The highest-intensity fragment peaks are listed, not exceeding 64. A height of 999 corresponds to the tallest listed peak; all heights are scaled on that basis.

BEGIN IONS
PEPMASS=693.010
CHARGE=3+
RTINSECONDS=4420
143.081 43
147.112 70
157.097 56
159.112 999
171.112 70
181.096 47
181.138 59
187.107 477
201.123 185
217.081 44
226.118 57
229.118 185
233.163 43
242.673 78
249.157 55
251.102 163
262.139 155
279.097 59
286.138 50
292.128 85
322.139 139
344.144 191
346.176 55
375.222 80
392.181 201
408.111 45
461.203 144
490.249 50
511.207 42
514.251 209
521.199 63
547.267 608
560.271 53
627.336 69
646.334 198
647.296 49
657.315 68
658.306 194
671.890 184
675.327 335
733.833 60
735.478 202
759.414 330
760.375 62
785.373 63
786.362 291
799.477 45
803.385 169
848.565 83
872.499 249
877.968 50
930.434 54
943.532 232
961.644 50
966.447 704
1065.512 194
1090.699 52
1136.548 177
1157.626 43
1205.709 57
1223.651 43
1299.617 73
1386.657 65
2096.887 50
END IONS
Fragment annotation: 147.112: y1 | 262.139: y2 | 375.222: y3 | 490.249: y4 | 547.267: y5 | 675.327: y6 | 803.385: y7 | 966.447: y8 | 1065.512: y9 | 1136.548: y10 | 1299.617: y11 | 1386.657: y12 | 187.107: b2 | 657.315: y6-H2O | 658.306: y6-NH3 | 785.373: y7-H2O | 786.362: y7-NH3 | 560.271: b5-H2O | 159.112: a2 | 171.112: internal AV | 201.123: internal LS | 229.118: internal LD | 251.102: internal SY | 279.097: internal DY | 286.138: internal GDL | 292.128: internal YQ | 322.139: internal SYA | 344.144: internal DLD | 392.181: internal LDY
Leading candidate: SVLDYLSYAVYQQGDLDK [high, 99%]
Chemical formula: C94H141N21O32
Bonds covered: 13 of 17
Protein: Prolyl 4-hydroxylase subunit alpha-1 (P4HA1, P13674)
Position in protein: 206-223
Residues the ladder does not order: S1-V2, L3-L6

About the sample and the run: Taxonomy: Homo sapiens. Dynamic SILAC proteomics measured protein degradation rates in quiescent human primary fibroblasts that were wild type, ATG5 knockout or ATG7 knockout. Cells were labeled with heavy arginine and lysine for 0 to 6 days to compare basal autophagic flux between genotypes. Experimental condition: strain: HCA2-hTert; material: primary fibroblasts; genotype: wild type; treatment: heavy SILAC labeling (13C6 Arg, 13C6 Lys); time: 4 days of labeling; medium: SILAC MEM with 15% dialyzed FBS; setting: confluent quiescent culture; fraction: 6. The fragments were produced by HCD.